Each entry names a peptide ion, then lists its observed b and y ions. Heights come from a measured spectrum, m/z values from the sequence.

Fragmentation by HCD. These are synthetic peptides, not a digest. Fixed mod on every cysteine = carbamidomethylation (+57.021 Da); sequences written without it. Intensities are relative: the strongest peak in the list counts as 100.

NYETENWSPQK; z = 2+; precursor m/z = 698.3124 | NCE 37
```text
mass:147.113; i:9; ann:y1
mass:275.171; i:10; ann:y2
mass:278.114; i:23; ann:b2
mass:372.224; i:100; ann:y3
mass:407.156; i:14; ann:b3
mass:459.256; i:40; ann:y4
mass:508.204; i:1; ann:b4
mass:645.336; i:8; ann:y5
mass:759.378; i:12; ann:y6
mass:888.421; i:7; ann:y7
mass:989.469; i:15; ann:y8
mass:1118.511; i:10; ann:y9
```

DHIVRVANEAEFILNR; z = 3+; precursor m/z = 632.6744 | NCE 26
```text
mass:175.119; i:3; ann:y1
mass:253.093; i:71; ann:b2
mass:289.162; i:10; ann:y2
mass:311.177; i:3; ann:b5++
mass:366.177; i:23; ann:b3
mass:396.230; i:10; ann:b7++
mass:402.246; i:23; ann:y3
mass:453.251; i:6; ann:b8++
mass:515.330; i:13; ann:y4
mass:517.773; i:29; ann:b9++
mass:553.285; i:29; ann:y9++
mass:617.812; i:42; ann:b11++
mass:662.398; i:35; ann:y5
mass:691.347; i:19; ann:b12++
mass:716.389; i:13; ann:y12++
mass:747.889; i:10; ann:b13++
mass:765.923; i:65; ann:y13++
mass:791.452; i:32; ann:b7
mass:822.465; i:100; ann:y14++
mass:862.478; i:19; ann:y7
mass:1105.575; i:10; ann:b10
```

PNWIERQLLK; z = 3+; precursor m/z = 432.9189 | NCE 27
```text
mass:147.113; i:31; ann:y1
mass:212.103; i:24; ann:b2
mass:260.197; i:10; ann:y2
mass:329.224; i:3; ann:y5++
mass:393.745; i:5; ann:y6++
mass:398.182; i:5; ann:b3
mass:398.709; i:3; ann:b6++
mass:450.287; i:16; ann:y7++
mass:462.738; i:22; ann:b7++
mass:511.266; i:3; ann:b4
mass:519.280; i:17; ann:b8++
mass:543.327; i:62; ann:y8++
mass:575.822; i:3; ann:b9++
mass:600.348; i:100; ann:y9++
mass:657.441; i:3; ann:y5
mass:786.483; i:10; ann:y6
mass:899.567; i:10; ann:y7
mass:924.469; i:3; ann:b7
mass:1037.553; i:5; ann:b8
```

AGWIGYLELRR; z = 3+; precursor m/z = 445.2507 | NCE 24
```text
mass:129.066; i:4; ann:b2
mass:175.119; i:3; ann:y1
mass:222.656; i:2; ann:y3++
mass:315.145; i:17; ann:b3
mass:425.251; i:4; ann:y6++
mass:428.229; i:2; ann:b4
mass:453.761; i:100; ann:y7++
mass:510.303; i:87; ann:y8++
mass:603.343; i:32; ann:y9++
mass:631.854; i:45; ann:y10++
```

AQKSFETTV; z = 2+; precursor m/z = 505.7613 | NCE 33
```text
mass:118.086; i:63; ann:y1
mass:200.103; i:55; ann:b2
mass:219.134; i:100; ann:y2
mass:320.182; i:6; ann:y3
mass:328.198; i:8; ann:b3
mass:346.174; i:3; ann:b6++
mass:396.698; i:3; ann:b7++
mass:415.230; i:15; ann:b4
mass:449.224; i:1; ann:y4
mass:562.298; i:10; ann:b5
mass:596.293; i:1; ann:y5
mass:691.341; i:21; ann:b6
mass:792.389; i:18; ann:b7
mass:811.420; i:27; ann:y7
mass:893.436; i:6; ann:b8
```

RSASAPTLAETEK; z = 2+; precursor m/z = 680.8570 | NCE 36
```text
mass:147.113; i:73; ann:y1
mass:276.155; i:37; ann:y2
mass:336.177; i:12; ann:b7++
mass:377.203; i:65; ann:y3
mass:392.719; i:22; ann:b8++
mass:402.210; i:9; ann:b4
mass:428.238; i:34; ann:b9++
mass:473.247; i:48; ann:b5
mass:492.759; i:3; ann:b10++
mass:506.246; i:19; ann:y4
mass:570.299; i:3; ann:b6
mass:577.283; i:21; ann:y5
mass:671.347; i:90; ann:b7
mass:690.367; i:5; ann:y6
mass:784.431; i:81; ann:b8
mass:855.468; i:84; ann:b9
mass:888.467; i:15; ann:y8
mass:959.504; i:5; ann:y9
mass:984.511; i:100; ann:b10
mass:1085.559; i:20; ann:b11
mass:1214.601; i:38; ann:b12
```

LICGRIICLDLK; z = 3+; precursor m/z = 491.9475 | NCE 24
```text
mass:147.113; i:3; ann:y1
mass:227.175; i:9; ann:b2
mass:260.197; i:11; ann:y2
mass:387.206; i:1; ann:b3
mass:544.318; i:8; ann:y9++
mass:600.329; i:1; ann:b5
mass:607.823; i:2; ann:b10++
mass:624.334; i:100; ann:y10++
mass:648.339; i:1; ann:y5
mass:680.876; i:19; ann:y11++
```

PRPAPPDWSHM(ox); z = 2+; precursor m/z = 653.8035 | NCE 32
```text
mass:166.053; i:48; ann:y1
mass:254.161; i:6; ann:b2
mass:303.112; i:46; ann:y2
mass:390.144; i:13; ann:y3
mass:422.251; i:27; ann:b4
mass:459.235; i:3; ann:b8++
mass:502.751; i:4; ann:b9++
mass:519.304; i:5; ann:b5
mass:571.281; i:23; ann:b10++
mass:576.224; i:11; ann:y4
mass:616.357; i:3; ann:b6
mass:731.383; i:99; ann:b7
mass:885.356; i:11; ann:y7
mass:917.463; i:29; ann:b8
mass:1004.495; i:100; ann:b9
mass:1141.554; i:11; ann:b10
```